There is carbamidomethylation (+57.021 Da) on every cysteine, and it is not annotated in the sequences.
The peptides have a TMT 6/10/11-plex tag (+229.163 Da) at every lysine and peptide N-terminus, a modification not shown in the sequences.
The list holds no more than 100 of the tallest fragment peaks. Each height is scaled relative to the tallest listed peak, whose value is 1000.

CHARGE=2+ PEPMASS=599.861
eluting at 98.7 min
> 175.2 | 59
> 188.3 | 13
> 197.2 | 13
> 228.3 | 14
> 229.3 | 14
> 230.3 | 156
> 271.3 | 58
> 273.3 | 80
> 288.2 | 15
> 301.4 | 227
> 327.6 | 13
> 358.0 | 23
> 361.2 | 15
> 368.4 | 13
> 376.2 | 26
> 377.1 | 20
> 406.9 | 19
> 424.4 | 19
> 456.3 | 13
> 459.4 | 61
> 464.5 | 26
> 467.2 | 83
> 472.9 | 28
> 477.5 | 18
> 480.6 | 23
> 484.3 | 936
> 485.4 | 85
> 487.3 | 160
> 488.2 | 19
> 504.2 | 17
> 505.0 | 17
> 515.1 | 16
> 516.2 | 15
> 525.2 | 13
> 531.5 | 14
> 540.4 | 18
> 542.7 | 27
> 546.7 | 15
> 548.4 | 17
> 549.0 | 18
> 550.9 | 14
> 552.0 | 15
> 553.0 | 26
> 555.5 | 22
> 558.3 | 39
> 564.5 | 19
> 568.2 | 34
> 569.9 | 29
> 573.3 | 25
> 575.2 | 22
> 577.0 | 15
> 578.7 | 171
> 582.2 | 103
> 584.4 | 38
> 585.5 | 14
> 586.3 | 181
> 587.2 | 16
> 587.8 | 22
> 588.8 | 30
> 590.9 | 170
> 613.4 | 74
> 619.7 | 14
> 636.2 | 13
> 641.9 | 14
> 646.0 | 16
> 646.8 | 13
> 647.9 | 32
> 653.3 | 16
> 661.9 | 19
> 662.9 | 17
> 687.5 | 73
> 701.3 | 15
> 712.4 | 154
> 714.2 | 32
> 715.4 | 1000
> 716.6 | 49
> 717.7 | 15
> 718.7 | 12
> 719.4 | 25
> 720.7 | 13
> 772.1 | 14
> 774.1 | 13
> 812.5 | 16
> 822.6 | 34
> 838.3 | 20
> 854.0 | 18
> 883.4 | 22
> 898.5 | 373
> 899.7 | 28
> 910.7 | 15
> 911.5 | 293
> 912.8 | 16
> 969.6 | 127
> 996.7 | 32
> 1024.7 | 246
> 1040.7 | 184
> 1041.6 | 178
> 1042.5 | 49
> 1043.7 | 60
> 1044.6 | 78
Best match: AWVEPVIR 0.99
Mods: only the fixed ones
Species: Paratrimastix pyriformis
Observed mass: 1197.707 Da
Order not shown by the fragments: P5-V6
Fragment assignments:
* 175.2 = y1
* 271.3 = y2-NH3
* 273.3 = a1
* 301.4 = b1
* 459.4 = a2
* 484.3 = y4
* 485.4 = y4 iso1
* 487.3 = b2
* 488.2 = b2 iso1
* 558.3 = a3
* 586.3 = b3
* 587.2 = b3 iso1
* 590.9 = precursor-H2O^2
* 613.4 = y5
* 687.5 = a4
* 712.4 = y6
* 715.4 = b4
* 898.5 = y7
* 899.7 = y7 iso1
* 911.5 = b6
* 996.7 = a7
* 1024.7 = b7

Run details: The sample analysed here came from Paratrimastix pyriformis. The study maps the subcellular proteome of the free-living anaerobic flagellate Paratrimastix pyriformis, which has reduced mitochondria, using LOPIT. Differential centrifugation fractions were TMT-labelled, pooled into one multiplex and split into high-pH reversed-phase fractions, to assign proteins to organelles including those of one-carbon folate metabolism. Experimental condition: material: cells; tmt channels: differential centrifugation subcellular fractions (LOPIT). Peptides were produced with trypsin as the protease. Instrument: Orbitrap Fusion; fragmentation: CID. Fragment tolerance: 0.5 m/z.